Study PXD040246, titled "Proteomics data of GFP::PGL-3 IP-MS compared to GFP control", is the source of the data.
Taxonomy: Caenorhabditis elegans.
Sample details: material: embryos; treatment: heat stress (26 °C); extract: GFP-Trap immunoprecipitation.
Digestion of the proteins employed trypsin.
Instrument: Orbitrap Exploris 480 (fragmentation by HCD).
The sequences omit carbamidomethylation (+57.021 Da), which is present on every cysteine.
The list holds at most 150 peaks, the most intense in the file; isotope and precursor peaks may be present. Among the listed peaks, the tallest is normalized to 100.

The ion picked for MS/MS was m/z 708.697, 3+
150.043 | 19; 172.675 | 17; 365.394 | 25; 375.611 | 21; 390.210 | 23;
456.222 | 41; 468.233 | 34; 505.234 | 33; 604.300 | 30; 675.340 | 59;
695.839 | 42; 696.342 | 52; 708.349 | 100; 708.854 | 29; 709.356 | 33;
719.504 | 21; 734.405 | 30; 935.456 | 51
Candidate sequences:
#1 TKEVIYPPFNPYAVDTGGR	strong, 90%
PTMs: none | Elemental formula: C98H146N24O29 | Theoretical neutral mass: 2123.0688 Da | Bond coverage: 6 of 18 | Protein: Uncharacterized protein C05D11.1 (C05D11.1, P48053) | Taxon: Caenorhabditis elegans | Stretches of unproven order: T1-Y6, P7-N10, P11-Y12, T16-R19
Peak identities: y4+ (390.21), PPFN internal (456.22), y9++ (468.23), y5+ (505.23), y6+ (604.30), y7+ (675.34), y13++ (695.84), y13++ isotope (696.34), b6+ (734.41), y9+ (935.46)